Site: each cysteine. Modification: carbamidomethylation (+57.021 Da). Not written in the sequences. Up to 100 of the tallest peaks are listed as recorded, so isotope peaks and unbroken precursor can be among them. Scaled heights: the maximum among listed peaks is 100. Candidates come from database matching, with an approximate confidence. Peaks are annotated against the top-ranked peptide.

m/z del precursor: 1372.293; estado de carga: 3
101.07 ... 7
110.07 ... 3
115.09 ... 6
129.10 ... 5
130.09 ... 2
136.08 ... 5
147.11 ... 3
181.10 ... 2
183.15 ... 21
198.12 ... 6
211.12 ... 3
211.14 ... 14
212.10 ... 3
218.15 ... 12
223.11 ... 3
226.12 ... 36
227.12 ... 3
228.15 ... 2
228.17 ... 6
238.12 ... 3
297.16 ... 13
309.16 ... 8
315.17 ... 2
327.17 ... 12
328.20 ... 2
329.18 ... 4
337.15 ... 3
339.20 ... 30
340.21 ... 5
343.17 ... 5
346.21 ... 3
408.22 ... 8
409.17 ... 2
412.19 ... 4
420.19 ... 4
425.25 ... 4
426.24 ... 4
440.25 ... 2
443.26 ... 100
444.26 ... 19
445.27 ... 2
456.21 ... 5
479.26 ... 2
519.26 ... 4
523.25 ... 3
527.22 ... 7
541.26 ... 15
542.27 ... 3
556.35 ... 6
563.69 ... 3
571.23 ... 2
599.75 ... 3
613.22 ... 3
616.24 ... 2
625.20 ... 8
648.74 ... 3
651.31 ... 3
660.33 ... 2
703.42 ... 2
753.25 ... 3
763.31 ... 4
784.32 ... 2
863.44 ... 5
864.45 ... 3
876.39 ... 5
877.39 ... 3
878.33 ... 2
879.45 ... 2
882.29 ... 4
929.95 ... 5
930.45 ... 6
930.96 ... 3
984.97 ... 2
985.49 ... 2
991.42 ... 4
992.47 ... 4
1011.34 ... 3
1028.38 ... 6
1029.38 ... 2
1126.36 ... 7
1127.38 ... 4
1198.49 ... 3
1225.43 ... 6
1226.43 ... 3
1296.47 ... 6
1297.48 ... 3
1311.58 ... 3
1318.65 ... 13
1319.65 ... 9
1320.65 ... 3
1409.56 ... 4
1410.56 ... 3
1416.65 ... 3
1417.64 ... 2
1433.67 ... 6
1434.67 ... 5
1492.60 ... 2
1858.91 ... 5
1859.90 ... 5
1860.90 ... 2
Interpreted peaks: imm(Q) 101.07, y1-H2O 129.10, y1-NH3 130.09, imm(Y) 136.08, y1 147.11, int. PI-CO 183.15, int. QP-CO 198.12, b2-NH3 211.12, int. PI 211.14, y2 218.15, int. QP 226.12, int. QP+i 227.12, b2 228.15, int. PQA 297.16, int. PQT-H2O 309.16, int. PQT 327.17, y3-H2O 328.20, y3-NH3 329.18, int. PIQ 339.20, int. PIQ+i 340.21, b3 343.17, y3 346.21, int. TSYG 409.17, b4-H3PO4 412.19, y4-H2O 425.25, int. TPIQ 440.25, y4 443.26, y4+i 444.26, y4+2i 445.27, int. PTQE 456.21, b5-H3PO4 527.22, int. PQTVD 541.26, int. PQTVD+i 542.27, y5 556.35, b10^2 563.69, b12-H3PO4^2 599.75, b11^2 613.22, int. PTQEC 616.24, b5 625.20, b12^2 648.74, y11-NH3^2 651.31, b7 753.25, int. PTQECF 763.31, b8-H3PO4 784.32, y7 863.44, y7+i 864.45, b8 882.29, y16^2 929.95, y16^2+i 930.45, y16^2+2i 930.96, y17-H2O^2 984.97, b9 1011.34, b10-H3PO4 1028.38, b10-H3PO4+i 1029.38, b10 1126.36, b12-H3PO4 1198.49, b11 1225.43, b11+i 1226.43, b12 1296.47, b12+i 1297.48, b13-H3PO4 1311.58, y11 1318.65, y11+i 1319.65, y11+2i 1320.65, b13 1409.56, b13+i 1410.56, y12-NH3 1416.65, y12-NH3+i 1417.64, y12 1433.67, y12+i 1434.67, b14-H2O 1492.60, y16 1858.91, y16+i 1859.90, y16+2i 1860.90
Proposed peptide: ARDS(ph)DGAEEDVALTSYGTPIQPQTVDPTQECFIPQAK
P(correct): 99%
Close rivals: none close
Modifications: phosphorylation on S4
Formula: C172H269N46O67PS
Monoisotopic mass: 4113.8515 Da
Bonds covered: 19 of 36
Source protein: G-protein coupled receptor family C group 5 member D (GPRC5D, Q9NZD1)
Protein's organism: Homo sapiens
Observed mass: 4113.857 Da

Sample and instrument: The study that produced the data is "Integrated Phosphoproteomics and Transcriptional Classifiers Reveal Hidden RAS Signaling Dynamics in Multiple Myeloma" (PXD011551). Species of origin: Homo sapiens. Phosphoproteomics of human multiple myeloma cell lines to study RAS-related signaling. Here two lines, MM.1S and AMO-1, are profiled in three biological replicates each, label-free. Sample conditions: health: multiple myeloma; strain: AMO-1; extract: phosphopeptide enrichment (Fe3+-IMAC). Proteolysis: trypsin. Mass spectrometer: Q Exactive Plus. Fragmentation method: HCD.